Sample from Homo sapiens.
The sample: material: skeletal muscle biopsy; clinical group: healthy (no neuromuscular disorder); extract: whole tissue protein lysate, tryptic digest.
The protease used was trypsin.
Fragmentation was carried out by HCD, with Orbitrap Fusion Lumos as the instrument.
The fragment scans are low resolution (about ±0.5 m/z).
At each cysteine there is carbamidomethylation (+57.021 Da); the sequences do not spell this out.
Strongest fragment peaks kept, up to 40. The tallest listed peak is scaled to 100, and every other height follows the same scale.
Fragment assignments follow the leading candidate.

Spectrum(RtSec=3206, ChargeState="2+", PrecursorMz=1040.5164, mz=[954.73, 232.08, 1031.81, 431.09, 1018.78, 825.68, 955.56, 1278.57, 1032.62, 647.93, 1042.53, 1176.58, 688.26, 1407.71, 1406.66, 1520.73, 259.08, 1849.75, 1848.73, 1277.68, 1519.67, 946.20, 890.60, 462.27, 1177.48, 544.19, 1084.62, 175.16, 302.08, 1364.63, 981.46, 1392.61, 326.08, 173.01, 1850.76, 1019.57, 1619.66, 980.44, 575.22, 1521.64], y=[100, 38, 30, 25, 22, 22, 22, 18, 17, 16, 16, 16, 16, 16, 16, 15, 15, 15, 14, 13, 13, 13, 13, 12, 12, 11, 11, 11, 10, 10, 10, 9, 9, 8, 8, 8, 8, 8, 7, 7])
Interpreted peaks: y1 +R (175.16), y2 +G (232.08), y4 +TE (462.27), y5 +L (575.22), y6 +I (688.26), y8 +YE (980.44), y11^2+ +TGR (647.93), y14^2+ +IIE (825.68), y16^2+ +EE (954.73), b2 +GD (173.01), b3 +E (302.08), b4 +E (431.09), b5 +I (544.19), b12 (1392.61), b16 (1848.73), y10-NH3 (1176.58), y11-NH3 (1277.68), y12-NH3 (1406.66), y13-NH3 (1519.67), a12 (1364.63), parent-H2O^2+ (1031.81), y10-NH3 iso1 (1177.48), y12-NH3 iso1 (1407.71), y13-NH3 iso1 (1520.73), b16 iso1 (1849.75)
Proposed peptides:
1. GDEEIIETGRYEILTEGR (very high, 99%)
Modified residues: none | Elemental formula: C88H142N24O34 | Precursor mass error: +3.0 ppm | Cleavages seen: 11 of 17 | From protein: Titin (TTN, Q8WZ42) | Species: Homo sapiens | Precursor neutral mass: 2079.018 Da | Order not shown by the fragments: G1-D2, I6-E7, T8-R10, Y11-E12, T15-E16